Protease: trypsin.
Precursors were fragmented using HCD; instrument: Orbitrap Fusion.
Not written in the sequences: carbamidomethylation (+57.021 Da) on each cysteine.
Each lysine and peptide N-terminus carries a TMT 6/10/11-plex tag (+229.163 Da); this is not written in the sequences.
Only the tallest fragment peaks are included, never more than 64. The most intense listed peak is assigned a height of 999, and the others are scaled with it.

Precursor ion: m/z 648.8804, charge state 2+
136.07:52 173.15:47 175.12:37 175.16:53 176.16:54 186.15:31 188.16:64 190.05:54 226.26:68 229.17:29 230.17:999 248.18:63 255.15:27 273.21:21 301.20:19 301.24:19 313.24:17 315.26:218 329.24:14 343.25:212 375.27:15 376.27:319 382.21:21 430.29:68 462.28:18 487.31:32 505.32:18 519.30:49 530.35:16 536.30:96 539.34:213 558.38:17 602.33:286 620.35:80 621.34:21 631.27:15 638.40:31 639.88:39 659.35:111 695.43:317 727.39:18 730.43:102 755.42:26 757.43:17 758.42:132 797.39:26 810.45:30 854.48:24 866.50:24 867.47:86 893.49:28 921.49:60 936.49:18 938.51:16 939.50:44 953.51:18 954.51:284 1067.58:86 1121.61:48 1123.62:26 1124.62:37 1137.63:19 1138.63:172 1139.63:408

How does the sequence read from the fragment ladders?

The precursor's neutral mass is 1295.746 Da, given m/z 648.8804 and charge 2+.

y series from the C-terminal end, starting value H2O + H+ (19.018):
y1 376.27: +357.25 = K(+229.16)
y2 539.34: +163.07 = Y
y3 638.40: +99.06 = V
y4 695.43: +57.03 = G
y5 810.45: +115.02 = D
y6 867.47: +57.02 = G
y7 954.51: +87.04 = S
The gap from the last y ion to the whole peptide (MH+) is 342.24, which corresponds to L/I with the terminal +229.16

b-ion ladder, read starting at the N-terminus, from a single proton (1.007):
b1 343.25: +342.24 = L/I with the terminal +229.16
b3 487.31: +144.06 = a gap (could be G + S, in either order)
b4 602.33: +115.02 = D
b5 659.35: +57.02 = G
b6 758.42: +99.07 = V
b7 921.49: +163.07 = Y
Whole peptide (MH+, less water) minus the last b ion: 357.25 = K(+229.16)

The spectrum matches ISGDGVYK, whose calculated mass is 1295.749 Da. Note that the steps do not separate L from I.

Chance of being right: 0.99
Fragment annotation: 136.07 (imm Y), 230.17 (cleaved tag), 315.26 (a1), 343.25 (b1), 376.27 (y1), 487.31 (b3), 539.34 (y2), 602.33 (b4), 638.40 (y3), 639.88 (parent-H2O++), 659.35 (b5), 695.43 (y4), 730.43 (a6), 758.42 (b6), 810.45 (y5), 867.47 (y6), 893.49 (a7), 921.49 (b7), 936.49 (y7-H2O), 954.51 (y7)